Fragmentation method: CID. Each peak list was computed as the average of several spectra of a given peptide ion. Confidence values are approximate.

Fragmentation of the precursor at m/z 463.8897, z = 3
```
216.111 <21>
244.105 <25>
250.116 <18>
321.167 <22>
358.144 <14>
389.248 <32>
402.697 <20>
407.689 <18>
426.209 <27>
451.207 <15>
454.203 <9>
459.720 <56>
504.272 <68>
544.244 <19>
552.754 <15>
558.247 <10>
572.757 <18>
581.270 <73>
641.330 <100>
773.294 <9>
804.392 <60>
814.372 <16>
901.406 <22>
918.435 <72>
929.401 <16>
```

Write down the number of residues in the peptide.
The peptide is 11 residues long.

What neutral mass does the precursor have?
1388.647 Da, from (m/z − 1.00728) × 3.

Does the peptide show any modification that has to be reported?
No reportable modification.

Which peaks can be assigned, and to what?
389.248: y3, 504.272: y4, 641.330: y5, 321.167: y5++, 804.392: y6, 402.697: y6++, 918.435: y7, 459.720: y7++, 552.754: y8++, 581.270: y9++, 901.406: y7-NH3, 451.207: y7-NH3++, 544.244: y8-NH3++, 572.757: y9-NH3++, 454.203: b4-H2O, 216.111: GW-CO internal, 244.105: GW internal, 358.144: GWN internal

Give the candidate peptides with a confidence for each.
EVGWNYHDTIR
Conf.: almost certain, 99%